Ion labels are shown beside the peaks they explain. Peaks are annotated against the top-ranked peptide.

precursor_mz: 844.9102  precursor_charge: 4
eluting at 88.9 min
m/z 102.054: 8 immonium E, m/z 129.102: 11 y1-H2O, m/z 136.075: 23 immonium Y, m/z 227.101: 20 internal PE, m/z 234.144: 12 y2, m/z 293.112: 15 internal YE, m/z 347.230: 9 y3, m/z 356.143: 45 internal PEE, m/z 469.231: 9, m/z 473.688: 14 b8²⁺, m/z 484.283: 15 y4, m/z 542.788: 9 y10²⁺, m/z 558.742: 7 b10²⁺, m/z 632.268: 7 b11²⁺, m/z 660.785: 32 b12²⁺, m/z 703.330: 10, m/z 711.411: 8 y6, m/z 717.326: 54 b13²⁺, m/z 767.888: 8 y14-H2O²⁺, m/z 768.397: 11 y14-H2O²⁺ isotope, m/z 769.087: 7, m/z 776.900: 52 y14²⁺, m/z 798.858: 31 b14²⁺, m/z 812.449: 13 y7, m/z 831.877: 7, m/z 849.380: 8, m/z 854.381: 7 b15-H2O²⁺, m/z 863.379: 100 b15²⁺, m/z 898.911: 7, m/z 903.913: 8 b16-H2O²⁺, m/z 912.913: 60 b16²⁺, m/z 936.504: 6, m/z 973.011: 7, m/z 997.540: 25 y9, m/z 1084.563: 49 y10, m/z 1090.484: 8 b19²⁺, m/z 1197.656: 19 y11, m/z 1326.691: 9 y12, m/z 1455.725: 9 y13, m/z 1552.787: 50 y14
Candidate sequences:
1) KM[Oxidation]GEDMHTIGFGIYEVPEELSGQTNIHLSK - 50%
2) KMGEDM[Oxidation]HTIGFGIYEVPEELSGQTNIHLSK - 45%
Localization is not certain.
From protein: Calpain-2 catalytic subunit (CAPN2, P17655)
Residues: 421-450
Measured neutral mass: 3375.612 Da

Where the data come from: Source species: Homo sapiens. The peptides come from proteins digested with trypsin. Peptide fragmentation: HCD.